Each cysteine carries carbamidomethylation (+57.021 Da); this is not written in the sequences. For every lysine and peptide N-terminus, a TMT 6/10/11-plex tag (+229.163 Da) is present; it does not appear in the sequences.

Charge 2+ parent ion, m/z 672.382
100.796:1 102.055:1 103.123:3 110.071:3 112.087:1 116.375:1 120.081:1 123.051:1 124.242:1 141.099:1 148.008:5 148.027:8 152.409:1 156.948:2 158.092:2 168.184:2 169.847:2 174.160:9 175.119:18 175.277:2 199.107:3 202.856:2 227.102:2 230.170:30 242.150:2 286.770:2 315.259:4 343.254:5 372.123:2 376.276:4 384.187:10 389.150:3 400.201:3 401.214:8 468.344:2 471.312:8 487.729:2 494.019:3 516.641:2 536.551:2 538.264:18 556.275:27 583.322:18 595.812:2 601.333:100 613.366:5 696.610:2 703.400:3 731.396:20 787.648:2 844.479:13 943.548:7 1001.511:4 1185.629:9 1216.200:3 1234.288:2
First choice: LQMELVPER
Probability: 0.98
Modified residues: only the fixed ones
Chemical formula: C56[13C]4H103N14[15N]O17S
Theoretical neutral mass: 1342.7482 Da
Matched intensity: 35%
Bonds covered: 6 of 8
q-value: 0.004
Measured neutral mass: 1342.749 Da
Interpreted peaks:
100.796 1 n/a
102.055 1 imm. E
103.123 3 n/a
110.071 3 n/a
112.087 1 imm. R-NH3
116.375 1 n/a
120.081 1 n/a
123.051 1 n/a
124.242 1 n/a
141.099 1 n/a
148.008 5 n/a
148.027 8 n/a
152.409 1 n/a
156.948 2 n/a
158.092 2 y1-NH3
168.184 2 n/a
169.847 2 n/a
174.160 9 n/a
175.119 18 y1
175.277 2 n/a
199.107 3 n/a
202.856 2 n/a
227.102 2 n/a
230.170 30 intact tag
242.150 2 n/a
286.770 2 n/a
315.259 4 a1
343.254 5 b1
372.123 2 n/a
376.276 4 n/a
384.187 10 y3-NH3
389.150 3 internal QME
400.201 3 n/a
401.214 8 y3
468.344 2 n/a
471.312 8 b2
487.729 2 n/a
494.019 3 n/a
516.641 2 n/a
536.551 2 n/a
538.264 18 n/a
556.275 27 n/a
583.322 18 n/a
595.812 2 n/a
601.333 100 n/a
613.366 5 y5
696.610 2 n/a
703.400 3 a4
731.396 20 b4
787.648 2 n/a
844.479 13 b5
943.548 7 b6
1001.511 4 y8
1185.629 9 n/a
1216.200 3 n/a
1234.288 2 n/a

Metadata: Proteins were proteolysed with trypsin. The mass spectrometer used for acquisition was Orbitrap Fusion Lumos.